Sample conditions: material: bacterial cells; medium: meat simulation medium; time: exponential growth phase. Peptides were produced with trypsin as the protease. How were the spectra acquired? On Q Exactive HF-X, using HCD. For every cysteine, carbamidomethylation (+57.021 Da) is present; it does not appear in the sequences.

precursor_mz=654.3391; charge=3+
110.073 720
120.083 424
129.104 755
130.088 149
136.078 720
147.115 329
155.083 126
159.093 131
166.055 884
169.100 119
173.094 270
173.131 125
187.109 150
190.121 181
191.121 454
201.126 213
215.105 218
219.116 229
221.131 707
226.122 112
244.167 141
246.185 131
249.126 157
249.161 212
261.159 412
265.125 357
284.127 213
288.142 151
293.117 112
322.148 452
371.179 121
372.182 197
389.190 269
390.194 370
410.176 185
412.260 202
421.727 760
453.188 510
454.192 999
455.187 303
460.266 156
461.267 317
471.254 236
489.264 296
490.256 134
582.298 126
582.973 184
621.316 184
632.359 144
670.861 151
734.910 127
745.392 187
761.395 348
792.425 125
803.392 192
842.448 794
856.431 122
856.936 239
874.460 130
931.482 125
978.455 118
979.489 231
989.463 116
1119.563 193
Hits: {"VDYDKFTIHPGIQADGGK": 0.99}
Formula: C88H133N23O28; Monoisotopic mass: 1959.9690 Da; Intensity explained: 37%; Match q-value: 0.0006; Protein: Arginine deiminase (arcA, A0AAW9JM70); Position in protein: 278-295; Precursor neutral mass: 1959.995 Da; Order taken from the database: F6-I8, G11-D15
Peak labels: y9 842.448; y9(2+) 421.727; y1-18 129.104; immonium Y 136.078; immonium H 110.073; immonium F 120.083; y3 261.159; y1 147.115; b2 215.105; b9 1119.563; y8 745.392; y16(3+) 582.973; y17(3+) 621.316; y13(2+) 670.861; a2 187.109; y1-17 130.088; y10(2+) 490.256; y14(2+) 734.910; internal-PGIQAD 582.298; y15(2+) 792.425